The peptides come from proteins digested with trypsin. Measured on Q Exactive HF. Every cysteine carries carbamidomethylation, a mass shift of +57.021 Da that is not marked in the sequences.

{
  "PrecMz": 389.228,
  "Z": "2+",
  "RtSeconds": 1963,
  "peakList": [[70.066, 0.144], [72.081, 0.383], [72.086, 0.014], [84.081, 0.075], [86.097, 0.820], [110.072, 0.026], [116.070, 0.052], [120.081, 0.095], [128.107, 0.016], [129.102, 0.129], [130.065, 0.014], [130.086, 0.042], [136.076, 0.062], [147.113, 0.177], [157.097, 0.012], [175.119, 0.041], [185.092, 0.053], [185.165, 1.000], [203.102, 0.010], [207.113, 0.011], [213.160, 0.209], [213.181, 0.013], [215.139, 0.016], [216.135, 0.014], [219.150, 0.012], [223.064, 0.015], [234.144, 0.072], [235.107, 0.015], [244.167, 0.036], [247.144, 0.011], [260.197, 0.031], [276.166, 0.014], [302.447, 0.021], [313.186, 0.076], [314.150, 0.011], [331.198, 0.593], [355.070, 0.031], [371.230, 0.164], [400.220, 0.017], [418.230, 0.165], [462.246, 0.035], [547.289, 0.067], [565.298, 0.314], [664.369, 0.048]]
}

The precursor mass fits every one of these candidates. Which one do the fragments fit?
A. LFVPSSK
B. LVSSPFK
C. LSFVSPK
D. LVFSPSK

D, i.e. LVFSPSK. Count of matched b and y ions: 4 for A, 4 for B, 4 for C and 7 for D.

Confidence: 0.99
Peak annotations:
P immonium	70.07
V immonium	72.08
K-NH3 immonium	84.08
L/I immonium	86.10
F immonium	120.08
y1-H2O	129.10
y1-NH3	130.09
y1	147.11
internal SP-CO	157.10
internal SP	185.09
a2	185.17
internal FS-CO	207.11
b2	213.16
y2-H2O	216.14
internal VF-CO	219.15
y2	234.14
internal FS	235.11
internal VF	247.14
y3-H2O	313.19
y3	331.20
y4-H2O	400.22
y4	418.23
y5-H2O	547.29
y5	565.30
y6	664.37